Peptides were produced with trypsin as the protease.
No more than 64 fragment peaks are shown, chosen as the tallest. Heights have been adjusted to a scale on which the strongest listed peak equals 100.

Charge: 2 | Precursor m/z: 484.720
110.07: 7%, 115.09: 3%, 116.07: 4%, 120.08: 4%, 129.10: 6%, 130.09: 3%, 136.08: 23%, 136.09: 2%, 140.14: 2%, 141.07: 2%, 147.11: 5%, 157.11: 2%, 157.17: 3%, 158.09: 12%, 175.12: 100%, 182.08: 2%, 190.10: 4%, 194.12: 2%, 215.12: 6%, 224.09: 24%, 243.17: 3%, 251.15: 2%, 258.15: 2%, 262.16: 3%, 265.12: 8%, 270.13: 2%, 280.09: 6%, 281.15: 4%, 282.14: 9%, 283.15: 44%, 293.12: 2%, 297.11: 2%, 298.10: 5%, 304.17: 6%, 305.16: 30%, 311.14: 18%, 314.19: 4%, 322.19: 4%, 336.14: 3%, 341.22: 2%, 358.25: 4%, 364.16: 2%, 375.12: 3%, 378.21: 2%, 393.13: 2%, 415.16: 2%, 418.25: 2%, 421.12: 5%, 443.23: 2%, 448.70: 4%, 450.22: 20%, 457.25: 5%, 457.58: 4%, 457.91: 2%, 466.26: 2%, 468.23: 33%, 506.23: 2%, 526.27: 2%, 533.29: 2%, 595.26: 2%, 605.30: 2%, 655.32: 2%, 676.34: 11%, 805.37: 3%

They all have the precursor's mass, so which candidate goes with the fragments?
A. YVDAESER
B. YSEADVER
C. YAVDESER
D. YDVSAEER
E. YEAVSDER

Answer E: YEAVSDER.

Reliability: confident
Fragment matches:
y1: 175.12
y2: 304.17
y4: 506.23
y5: 605.30
y6: 676.34
y7: 805.37
b2: 293.12
b3: 364.16
y1-H2O: 157.11
y1-NH3: 158.09
a2: 265.12
internal-AVS: 258.15
Imm-Y: 136.08